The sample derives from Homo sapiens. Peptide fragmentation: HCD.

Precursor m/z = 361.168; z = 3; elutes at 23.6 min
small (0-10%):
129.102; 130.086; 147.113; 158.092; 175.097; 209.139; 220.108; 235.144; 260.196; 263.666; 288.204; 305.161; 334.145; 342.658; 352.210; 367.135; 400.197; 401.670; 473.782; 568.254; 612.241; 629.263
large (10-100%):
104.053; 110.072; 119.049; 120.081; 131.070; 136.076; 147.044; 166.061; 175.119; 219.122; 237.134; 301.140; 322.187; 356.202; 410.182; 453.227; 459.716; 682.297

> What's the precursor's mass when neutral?
The m/z less the proton mass (1.00728), all multiplied by 3, is 1080.482 Da.

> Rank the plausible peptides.
YVHNDMFR
Match probability: 0.99

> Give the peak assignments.
104.053	immonium M
110.072	immonium H
120.081	immonium F
136.076	immonium Y
158.092	y1-NH3
175.119	y1
209.139	internal VH-CO
235.144	a2
237.134	internal VH
305.161	y2-NH3
322.187	y2
367.135	internal HND
400.197	b3
401.670	y6-NH3^2
410.182	y6^2
453.227	y3
459.716	y7^2
568.254	y4
612.241	b5-NH3
629.263	b5
682.297	y5